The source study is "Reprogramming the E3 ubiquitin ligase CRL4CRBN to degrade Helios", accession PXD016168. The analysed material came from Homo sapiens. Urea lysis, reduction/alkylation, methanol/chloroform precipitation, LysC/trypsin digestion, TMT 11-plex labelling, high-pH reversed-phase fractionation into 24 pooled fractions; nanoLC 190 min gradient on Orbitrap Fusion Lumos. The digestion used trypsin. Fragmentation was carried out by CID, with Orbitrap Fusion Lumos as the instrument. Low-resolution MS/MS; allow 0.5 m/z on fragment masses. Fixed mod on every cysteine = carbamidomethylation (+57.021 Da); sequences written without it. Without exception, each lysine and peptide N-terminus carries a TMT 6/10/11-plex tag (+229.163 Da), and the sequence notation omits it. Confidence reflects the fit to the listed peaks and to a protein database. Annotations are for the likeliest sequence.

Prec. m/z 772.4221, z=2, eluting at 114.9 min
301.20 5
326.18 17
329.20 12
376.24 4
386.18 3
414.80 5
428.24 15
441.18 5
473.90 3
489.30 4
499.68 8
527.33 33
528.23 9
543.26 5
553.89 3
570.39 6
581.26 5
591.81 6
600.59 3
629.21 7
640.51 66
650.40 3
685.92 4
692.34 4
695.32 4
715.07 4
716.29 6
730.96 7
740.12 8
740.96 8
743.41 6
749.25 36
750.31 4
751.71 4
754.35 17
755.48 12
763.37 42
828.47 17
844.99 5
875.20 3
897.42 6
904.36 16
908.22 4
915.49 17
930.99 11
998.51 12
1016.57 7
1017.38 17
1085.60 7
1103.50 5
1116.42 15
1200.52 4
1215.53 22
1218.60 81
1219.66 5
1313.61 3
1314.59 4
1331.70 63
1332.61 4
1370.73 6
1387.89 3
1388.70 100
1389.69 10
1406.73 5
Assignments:
- b12, 1388.70
- b10, 1218.60
- b4, 640.51
- b11, 1331.70
- parent-H2O²⁺, 763.37
- b3, 527.33
- y12, 1215.53
- b7, 915.49
- y3, 326.18
- y10, 1017.38
- b6, 828.47
- y9, 904.36
- b2, 428.24
- y11, 1116.42
- b8-H2O, 998.51
- b1, 329.20
- b12 isotope, 1389.69
- y5, 528.23
- b9-H2O, 1085.60
- y6, 629.21
- b8, 1016.57
- b12-H2O, 1370.73
- b7-H2O, 897.42
- a5, 743.41
- y7, 716.29
- a1, 301.20
- y4, 441.18
- b9, 1103.50
- b10 isotope, 1219.66
- b10-H2O, 1200.52
- b11 isotope, 1332.61
- b11-H2O, 1313.61
Match: VVVLMGSTSDLGH (confident, 99%)
PTMs: only the fixed ones | Chemical formula: C64[13C]4H115N16[15N]O21S | Calculated monoisotopic mass: 1542.8279 Da | Mass error: +1.2 ppm | Explained intensity: 76% | Source protein: Bifunctional phosphoribosylaminoimidazole carboxylase/phosphoribosylaminoimidazole succinocarboxamide synthetase (PAICS, P22234) | Protein positions: 268-280 | Termini: one end was not made by the enzyme | Order not fixed by the main ion series: M5-G6